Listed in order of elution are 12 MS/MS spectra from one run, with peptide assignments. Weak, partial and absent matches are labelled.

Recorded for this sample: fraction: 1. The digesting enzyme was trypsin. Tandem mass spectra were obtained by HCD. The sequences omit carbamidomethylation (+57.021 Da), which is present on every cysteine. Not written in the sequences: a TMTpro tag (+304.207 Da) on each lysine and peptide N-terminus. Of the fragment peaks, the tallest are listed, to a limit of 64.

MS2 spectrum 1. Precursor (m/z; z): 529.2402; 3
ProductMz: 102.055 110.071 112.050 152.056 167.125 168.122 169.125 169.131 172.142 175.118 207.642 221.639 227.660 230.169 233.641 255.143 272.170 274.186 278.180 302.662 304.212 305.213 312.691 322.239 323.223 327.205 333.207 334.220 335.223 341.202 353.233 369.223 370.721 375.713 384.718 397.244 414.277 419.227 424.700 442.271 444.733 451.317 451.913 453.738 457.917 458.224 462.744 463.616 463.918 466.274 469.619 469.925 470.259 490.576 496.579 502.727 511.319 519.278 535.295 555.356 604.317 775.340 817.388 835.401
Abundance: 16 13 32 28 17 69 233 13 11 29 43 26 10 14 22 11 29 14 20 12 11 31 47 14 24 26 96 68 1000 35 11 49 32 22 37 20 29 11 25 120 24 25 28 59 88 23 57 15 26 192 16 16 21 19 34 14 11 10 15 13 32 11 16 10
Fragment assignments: 175.118 = y1, 272.170 = y2, 369.223 = y3, 466.274 = y4, 233.641 = y4++, 442.271 = b1, 221.639 = b1++, 555.356 = b2, 278.180 = b2++, 255.143 = y2-NH3, 535.295 = y5-H3PO4, 312.691 = b3-H3PO4++, 341.202 = b4-H3PO4++, 384.718 = b5-H3PO4++, 424.700 = b5-H2O++, 414.277 = a1, 496.579 = precursor-H3PO4+++, 110.071 = imm H, 305.213 = whole tag
Putative IDs:
* HLS[Phospho]GSSS[Phospho]PPPR | 0.80
* HLS[Phospho]GS[Phospho]SSPPPR | 0.10
* HLS[Phospho]GSS[Phospho]SPPPR | 0.05
The doubt is over which residue is modified.
Measured neutral mass: 1584.699 Da

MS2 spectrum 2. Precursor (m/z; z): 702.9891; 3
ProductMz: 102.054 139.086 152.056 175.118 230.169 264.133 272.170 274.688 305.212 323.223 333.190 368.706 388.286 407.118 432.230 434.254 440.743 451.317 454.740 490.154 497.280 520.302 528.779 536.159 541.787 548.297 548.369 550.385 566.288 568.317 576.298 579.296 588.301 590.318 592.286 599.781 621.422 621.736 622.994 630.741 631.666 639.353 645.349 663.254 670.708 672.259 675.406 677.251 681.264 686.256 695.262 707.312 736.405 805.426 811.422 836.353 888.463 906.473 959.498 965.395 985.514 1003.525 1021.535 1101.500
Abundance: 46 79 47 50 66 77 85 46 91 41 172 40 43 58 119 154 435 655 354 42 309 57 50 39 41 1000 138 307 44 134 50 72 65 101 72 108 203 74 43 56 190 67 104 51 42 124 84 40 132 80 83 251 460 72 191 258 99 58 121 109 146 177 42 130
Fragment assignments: 175.118 = y1, 272.170 = y2, 497.280 = y4, 568.317 = y5, 639.353 = y6, 736.405 = y7, 368.706 = y7++, 1101.500 = y10, 599.781 = y11++, 434.254 = b1, 548.297 = b2, 645.349 = b3, 805.426 = y8-H3PO4, 906.473 = y9-H3PO4, 1003.525 = y10-H3PO4, 811.422 = b5-H3PO4, 520.302 = a2, 102.054 = imm E, 305.212 = whole tag
Putative IDs:
* ENPPS[Phospho]PPTS[Phospho]PAAPQPR | 0.95
Mods: phosphorylation on S5 and phosphorylation on S9; Monoisotopic mass: 2105.9509 Da; Measured neutral mass: 2105.945 Da

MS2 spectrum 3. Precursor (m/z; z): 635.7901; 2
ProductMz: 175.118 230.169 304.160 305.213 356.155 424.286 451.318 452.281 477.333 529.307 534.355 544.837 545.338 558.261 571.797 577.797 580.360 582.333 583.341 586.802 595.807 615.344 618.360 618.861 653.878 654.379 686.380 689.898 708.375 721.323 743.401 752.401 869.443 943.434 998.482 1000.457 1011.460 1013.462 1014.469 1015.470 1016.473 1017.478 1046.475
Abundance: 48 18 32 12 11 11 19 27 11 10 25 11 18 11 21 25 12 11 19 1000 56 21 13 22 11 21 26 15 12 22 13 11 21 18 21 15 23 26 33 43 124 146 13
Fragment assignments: 175.118 = y1, 304.160 = y2, 452.281 = b1, 615.344 = b2, 686.380 = b3, 743.401 = b4, 558.261 = y6-H3PO4, 721.323 = y7-H3PO4, 869.443 = b6-H3PO4, 998.482 = b7-H3PO4, 424.286 = a1, 586.802 = precursor-H3PO4++, 305.213 = whole tag
Putative IDs:
* FYAGGS[Phospho]ER | 0.85
Mods: phosphorylation on S6; Monoisotopic mass: 1269.5716 Da; Measured neutral mass: 1269.566 Da

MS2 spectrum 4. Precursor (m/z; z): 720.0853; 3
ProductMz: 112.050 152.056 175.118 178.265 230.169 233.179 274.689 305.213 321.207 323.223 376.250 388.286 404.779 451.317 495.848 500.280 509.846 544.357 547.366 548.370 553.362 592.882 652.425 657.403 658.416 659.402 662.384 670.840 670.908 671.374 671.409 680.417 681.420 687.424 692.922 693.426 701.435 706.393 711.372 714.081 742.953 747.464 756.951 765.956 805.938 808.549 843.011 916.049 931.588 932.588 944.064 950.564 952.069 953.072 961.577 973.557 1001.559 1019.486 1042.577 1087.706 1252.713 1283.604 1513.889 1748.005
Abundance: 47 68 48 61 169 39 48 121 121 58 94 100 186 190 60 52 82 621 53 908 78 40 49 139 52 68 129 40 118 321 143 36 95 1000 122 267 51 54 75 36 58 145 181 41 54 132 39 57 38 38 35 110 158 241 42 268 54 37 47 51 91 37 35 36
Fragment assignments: 451.317 = y1, 548.370 = y2, 274.689 = y2++, 747.464 = y4, 973.557 = y6, 376.250 = b1, 808.549 = b2, 404.779 = b2++, 509.846 = b4++, 706.393 = b7++, 805.938 = b9++, 658.416 = y3-H2O, 659.402 = y3-NH3, 1042.577 = y7-H3PO4, 1252.713 = y9-H3PO4, 843.011 = y10-H3PO4++, 1087.706 = b5-H3PO4, 544.357 = b5-H3PO4++, 592.882 = b6-H3PO4++, 657.403 = b7-H3PO4++, 692.922 = b8-H3PO4++, 756.951 = b9-H3PO4++, 687.424 = precursor-H3PO4+++, 714.081 = precursor-H2O+++, 305.213 = whole tag
Putative IDs:
* AKPLS[Phospho]PEAQPK | 0.99
Mods: phosphorylation on S5; Monoisotopic mass: 2157.2380 Da; Measured neutral mass: 2157.234 Da

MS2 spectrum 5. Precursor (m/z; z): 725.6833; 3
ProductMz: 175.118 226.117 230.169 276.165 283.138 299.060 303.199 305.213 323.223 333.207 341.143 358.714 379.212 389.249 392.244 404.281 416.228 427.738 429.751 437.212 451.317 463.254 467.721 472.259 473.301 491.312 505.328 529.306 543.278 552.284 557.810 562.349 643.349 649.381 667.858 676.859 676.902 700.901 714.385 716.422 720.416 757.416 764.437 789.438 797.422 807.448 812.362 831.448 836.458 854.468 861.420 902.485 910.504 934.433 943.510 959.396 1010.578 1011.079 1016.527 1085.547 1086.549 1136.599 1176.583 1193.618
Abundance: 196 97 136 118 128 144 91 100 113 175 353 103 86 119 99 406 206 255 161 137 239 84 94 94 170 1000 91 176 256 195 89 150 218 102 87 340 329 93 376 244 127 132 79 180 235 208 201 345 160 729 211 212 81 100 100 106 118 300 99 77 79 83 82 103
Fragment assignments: 175.118 = y1, 276.165 = y2, 389.249 = y3, 812.362 = y7, 959.396 = y8, 404.281 = b1, 491.312 = b2, 716.422 = b4, 831.448 = b5, 902.485 = b6, 1016.527 = b7, 529.306 = y5-H3PO4, 643.349 = y6-H3PO4, 714.385 = y7-H3PO4, 861.420 = y8-H3PO4, 473.301 = b2-H2O, 1085.547 = b8-H2O, 341.143 = internal PQD, 305.213 = whole tag, 1086.549 = b8-H2O iso1
Putative IDs:
* VSPQDANSLM[Oxidation]ANGT[Phospho]LTR | 0.98
Mods: oxidation on M10 and phosphorylation on T14; Monoisotopic mass: 2174.0363 Da; Measured neutral mass: 2174.028 Da

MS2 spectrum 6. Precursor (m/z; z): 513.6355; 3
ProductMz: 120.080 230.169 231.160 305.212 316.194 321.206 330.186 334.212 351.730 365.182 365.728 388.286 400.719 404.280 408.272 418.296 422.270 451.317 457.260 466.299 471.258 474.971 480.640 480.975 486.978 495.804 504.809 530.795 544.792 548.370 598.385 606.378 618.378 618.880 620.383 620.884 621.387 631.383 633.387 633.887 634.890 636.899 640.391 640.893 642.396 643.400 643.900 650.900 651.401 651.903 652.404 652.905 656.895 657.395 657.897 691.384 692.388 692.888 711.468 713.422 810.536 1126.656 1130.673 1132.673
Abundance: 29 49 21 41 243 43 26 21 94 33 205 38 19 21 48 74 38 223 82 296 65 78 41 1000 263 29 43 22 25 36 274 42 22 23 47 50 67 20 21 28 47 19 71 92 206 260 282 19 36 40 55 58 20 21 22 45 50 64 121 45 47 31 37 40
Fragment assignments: 451.317 = y1, 598.385 = y2, 711.468 = y3, 810.536 = y4, 231.160 = b1++, 365.182 = b3++, 471.258 = b5++, 544.792 = b6++, 631.383 = b3-H3PO4, 316.194 = b3-H3PO4++, 365.728 = b4-H3PO4++, 422.270 = b5-H3PO4++, 495.804 = b6-H3PO4++, 480.975 = precursor-H3PO4+++, 120.080 = imm F, 305.212 = whole tag
Putative IDs:
* RTS[Phospho]VLFK | 0.85
* RT[Phospho]SVLFK | 0.15
The doubt is over which residue is modified.
Mods: phosphorylation on S3; Monoisotopic mass: 1537.8879 Da; Measured neutral mass: 1537.885 Da

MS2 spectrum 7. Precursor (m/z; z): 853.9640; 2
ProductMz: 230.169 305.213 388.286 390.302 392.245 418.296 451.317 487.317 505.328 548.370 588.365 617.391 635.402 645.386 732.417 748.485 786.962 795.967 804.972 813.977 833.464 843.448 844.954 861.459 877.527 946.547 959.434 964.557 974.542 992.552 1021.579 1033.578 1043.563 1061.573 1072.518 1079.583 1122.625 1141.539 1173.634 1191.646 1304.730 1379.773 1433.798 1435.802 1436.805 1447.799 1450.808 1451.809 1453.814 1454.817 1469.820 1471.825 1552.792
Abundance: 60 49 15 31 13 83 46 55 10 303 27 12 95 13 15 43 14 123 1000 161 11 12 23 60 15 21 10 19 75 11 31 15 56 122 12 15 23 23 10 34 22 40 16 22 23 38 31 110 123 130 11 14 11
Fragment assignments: 451.317 = y1, 548.370 = y2, 635.402 = y3, 748.485 = y4, 877.527 = y5, 964.557 = y6, 1021.579 = y7, 1122.625 = y8, 418.296 = b1, 959.434 = b6, 1072.518 = b7, 617.391 = y3-H2O, 946.547 = y6-H2O, 1191.646 = y9-H3PO4, 487.317 = b2-H3PO4, 588.365 = b3-H3PO4, 645.386 = b4-H3PO4, 732.417 = b5-H3PO4, 861.459 = b6-H3PO4, 974.542 = b7-H3PO4, 1061.573 = b8-H3PO4, 1141.539 = b8-H2O, 390.302 = a1, 804.972 = precursor-H3PO4++, 844.954 = precursor-H2O++, 305.213 = whole tag
Putative IDs:
* LS[Phospho]TGSELSPK | 0.80
* LST[Phospho]GSELSPK | 0.15
The doubt is over which residue is modified.
Measured neutral mass: 1705.913 Da

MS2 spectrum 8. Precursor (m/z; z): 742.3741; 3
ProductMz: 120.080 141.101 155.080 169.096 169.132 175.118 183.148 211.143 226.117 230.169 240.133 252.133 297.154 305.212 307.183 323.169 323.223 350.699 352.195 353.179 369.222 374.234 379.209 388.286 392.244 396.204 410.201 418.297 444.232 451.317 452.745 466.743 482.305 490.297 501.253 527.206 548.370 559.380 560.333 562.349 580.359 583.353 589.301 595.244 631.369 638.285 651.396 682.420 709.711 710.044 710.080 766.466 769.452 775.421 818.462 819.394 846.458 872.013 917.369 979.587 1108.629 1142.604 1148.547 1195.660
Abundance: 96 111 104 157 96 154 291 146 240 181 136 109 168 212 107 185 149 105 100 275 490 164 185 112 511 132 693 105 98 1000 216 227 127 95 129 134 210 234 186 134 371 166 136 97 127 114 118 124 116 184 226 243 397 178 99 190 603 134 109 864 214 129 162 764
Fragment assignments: 175.118 = y1, 369.222 = y3, 482.305 = y4, 583.353 = y5, 682.420 = y6, 769.452 = y7, 979.587 = y9, 490.297 = y9++, 1108.629 = y10, 1195.660 = y11, 392.244 = b1, 917.369 = b5, 352.195 = y3-NH3, 638.285 = b3-H2O, 819.394 = b5-H3PO4, 1148.547 = b8-H3PO4, 709.711 = precursor-H3PO4+++, 305.212 = whole tag, 710.044 = precursor-H3PO4+++ iso1
Putative IDs:
* SPS[Phospho]M[Oxidation]NISEPISVTLPPR | 0.50
* S[Phospho]PSM[Oxidation]NISEPISVTLPPR | 0.50
The doubt is over which residue is modified.
Measured neutral mass: 2224.100 Da

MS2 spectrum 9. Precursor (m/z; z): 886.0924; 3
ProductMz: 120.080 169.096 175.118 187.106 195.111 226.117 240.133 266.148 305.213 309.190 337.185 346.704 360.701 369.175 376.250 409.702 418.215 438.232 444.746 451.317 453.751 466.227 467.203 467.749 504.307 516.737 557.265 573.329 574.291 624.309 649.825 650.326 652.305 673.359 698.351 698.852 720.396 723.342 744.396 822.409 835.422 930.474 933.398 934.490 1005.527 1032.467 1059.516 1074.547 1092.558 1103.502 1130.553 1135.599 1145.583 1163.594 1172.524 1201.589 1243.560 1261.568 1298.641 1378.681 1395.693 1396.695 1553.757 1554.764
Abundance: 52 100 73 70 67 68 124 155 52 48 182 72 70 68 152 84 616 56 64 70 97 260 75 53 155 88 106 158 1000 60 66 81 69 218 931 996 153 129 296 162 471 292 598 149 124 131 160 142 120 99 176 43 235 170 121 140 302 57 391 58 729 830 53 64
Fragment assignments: 175.118 = y1, 574.291 = y5, 673.359 = y6, 337.185 = y6++, 744.396 = y7, 930.474 = y8, 1059.516 = y9, 1130.553 = y10, 1201.589 = y11, 1298.641 = y12, 649.825 = y12++, 1395.693 = y13, 698.351 = y13++, 1553.757 = y15, 376.250 = b1, 504.307 = b2, 933.398 = b5, 1032.467 = b6, 1103.502 = b7, 1261.568 = b9, 557.265 = y5-NH3, 573.329 = b3-H3PO4, 720.396 = b4-H3PO4, 835.422 = b5-H3PO4, 934.490 = b6-H3PO4, 1005.527 = b7-H3PO4, 1092.558 = b8-H3PO4, 1172.524 = b8-H2O, 1163.594 = b9-H3PO4, 1243.560 = b9-H2O, 169.096 = internal AP, 195.111 = internal PP, 226.117 = internal PQ, 240.133 = internal PAA, 266.148 = internal APP, 369.175 = internal PAAE, 466.227 = internal PPAAE, 652.305 = internal PPAAEW, 120.080 = imm F, 305.213 = whole tag, 650.326 = y12++ iso1, 698.852 = y13++ iso1, 1396.695 = y13 iso1, 1554.764 = y15 iso1
Putative IDs:
* AQS[Phospho]FDVASAPPAAEWAVPQSSR | 0.99
Mods: phosphorylation on S3; Monoisotopic mass: 2655.2655 Da; Measured neutral mass: 2655.255 Da

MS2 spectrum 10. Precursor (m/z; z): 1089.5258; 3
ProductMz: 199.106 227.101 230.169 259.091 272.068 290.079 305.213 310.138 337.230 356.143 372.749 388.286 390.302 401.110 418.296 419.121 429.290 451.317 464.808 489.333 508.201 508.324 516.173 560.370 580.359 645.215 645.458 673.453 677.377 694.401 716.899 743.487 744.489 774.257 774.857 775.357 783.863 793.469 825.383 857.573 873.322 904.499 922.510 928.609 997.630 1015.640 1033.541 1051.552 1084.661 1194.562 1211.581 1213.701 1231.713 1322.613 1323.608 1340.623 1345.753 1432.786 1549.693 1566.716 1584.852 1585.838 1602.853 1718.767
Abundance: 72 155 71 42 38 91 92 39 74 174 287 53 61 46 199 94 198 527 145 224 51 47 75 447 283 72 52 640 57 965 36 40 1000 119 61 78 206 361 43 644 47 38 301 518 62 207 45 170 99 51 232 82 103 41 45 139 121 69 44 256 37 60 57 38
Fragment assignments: 451.317 = y1, 580.359 = y2, 694.401 = y3, 793.469 = y4, 922.510 = y5, 1051.552 = y6, 1211.581 = y7, 1340.623 = y8, 1566.716 = y10, 783.863 = y10++, 418.296 = b1, 489.333 = b2, 560.370 = b3, 673.453 = b4, 744.489 = b5, 857.573 = b6, 928.609 = b7, 1015.640 = b8, 1231.713 = b10, 1345.753 = b11, 1432.786 = b12, 677.377 = y3-NH3, 904.499 = y5-H2O, 1033.541 = y6-H2O, 1194.562 = y7-NH3, 1322.613 = y8-H2O, 1323.608 = y8-NH3, 1549.693 = y10-NH3, 774.857 = y10-H2O++, 825.383 = y11-H3PO4++, 997.630 = b8-H2O, 1084.661 = b9-H2O, 1213.701 = b10-H2O, 1602.853 = b14-H3PO4, 390.302 = a1, 645.458 = a4, 199.106 = internal PE-CO, 227.101 = internal PE, 259.091 = internal EE, 272.068 = internal EC-H2O, 290.079 = internal EC, 356.143 = internal PEE, 401.110 = internal EEC-H2O, 419.121 = internal EEC, 516.173 = internal PEEC, 645.215 = internal PEECE, 774.257 = internal PEECEE, 305.213 = whole tag, 775.357 = y10-H2O++ iso1
Putative IDs:
* LAALALASSENSST[Phospho]PEECEEVNEK | 0.80
* LAALALASSENSS[Phospho]TPEECEEVNEK | 0.15
The doubt is over which residue is modified.
Measured neutral mass: 3265.556 Da

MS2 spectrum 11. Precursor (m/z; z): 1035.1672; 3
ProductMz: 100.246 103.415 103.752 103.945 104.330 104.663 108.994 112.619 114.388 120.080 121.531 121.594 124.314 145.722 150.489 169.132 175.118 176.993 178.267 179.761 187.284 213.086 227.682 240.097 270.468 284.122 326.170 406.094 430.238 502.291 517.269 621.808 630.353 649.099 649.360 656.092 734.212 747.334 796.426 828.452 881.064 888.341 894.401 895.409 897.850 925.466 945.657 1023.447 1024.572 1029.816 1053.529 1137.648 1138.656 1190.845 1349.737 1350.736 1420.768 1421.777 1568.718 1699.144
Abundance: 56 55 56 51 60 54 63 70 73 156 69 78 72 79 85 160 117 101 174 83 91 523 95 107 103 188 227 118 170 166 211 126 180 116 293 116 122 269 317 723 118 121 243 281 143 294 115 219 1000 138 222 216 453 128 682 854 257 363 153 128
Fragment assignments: 175.118 = y1, 430.238 = y4, 517.269 = y5, 630.353 = y6, 828.452 = y8, 1024.572 = y10, 1137.648 = y11, 1349.737 = y13, 1420.768 = y14, 747.334 = b3, 894.401 = b4, 1023.447 = b5, 502.291 = b2-H3PO4, 649.360 = b3-H3PO4, 796.426 = b4-H3PO4, 925.466 = b5-H3PO4, 1053.529 = b6-H3PO4, 213.086 = internal PD, 284.122 = internal APD, 326.170 = internal PDL, 120.080 = imm F, 1350.736 = y13 iso1, 1421.777 = y14 iso1
Putative IDs:
* S[Phospho]QFFEQGSSDSVAPDLPVPTLSAPSR | 0.95
Mods: phosphorylation on S1; Monoisotopic mass: 3102.4872 Da; Measured neutral mass: 3102.480 Da

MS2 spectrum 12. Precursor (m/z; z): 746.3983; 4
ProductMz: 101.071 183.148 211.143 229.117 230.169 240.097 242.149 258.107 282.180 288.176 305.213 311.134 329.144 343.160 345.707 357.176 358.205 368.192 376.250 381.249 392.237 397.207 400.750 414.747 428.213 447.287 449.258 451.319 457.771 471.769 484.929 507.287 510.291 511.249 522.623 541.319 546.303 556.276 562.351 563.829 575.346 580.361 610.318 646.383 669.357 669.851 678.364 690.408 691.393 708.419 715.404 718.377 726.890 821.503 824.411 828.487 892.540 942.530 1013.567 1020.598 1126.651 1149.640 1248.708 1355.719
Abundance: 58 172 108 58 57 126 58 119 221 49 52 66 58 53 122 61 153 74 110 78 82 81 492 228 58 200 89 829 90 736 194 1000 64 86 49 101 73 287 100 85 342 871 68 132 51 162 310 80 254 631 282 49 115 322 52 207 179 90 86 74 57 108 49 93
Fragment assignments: 451.319 = y1, 580.361 = y2, 708.419 = y3, 821.503 = y4, 892.540 = y5, 1020.598 = y6, 1149.640 = y7, 1248.708 = y8, 376.250 = b1, 447.287 = b2, 575.346 = b3, 646.383 = b4, 562.351 = y2-H2O, 690.408 = y3-H2O, 691.393 = y3-NH3, 345.707 = y3-H2O++, 715.404 = b5-H3PO4, 828.487 = b6-H3PO4, 942.530 = b7-H3PO4, 1013.567 = b8-H3PO4, 1126.651 = b9-H3PO4, 1355.719 = b11-H3PO4, 183.148 = internal PI-CO, 211.143 = internal PI, 229.117 = internal VE, 240.097 = internal EQ-H2O, 242.149 = internal LQ, 258.107 = internal EQ, 282.180 = internal PIA, 311.134 = internal EQA-H2O, 329.144 = internal EQA, 343.160 = internal LND, 357.176 = internal VEQ, 381.249 = internal PIAV, 397.207 = internal DPIA, 428.213 = internal AVEQ, 510.291 = internal PIAVE, 101.071 = imm Q, 305.213 = whole tag
Putative IDs:
* AAQAS[Phospho]LNALNDPIAVEQALQEK | 0.99
Mods: phosphorylation on S5; Monoisotopic mass: 2981.5720 Da; Measured neutral mass: 2981.564 Da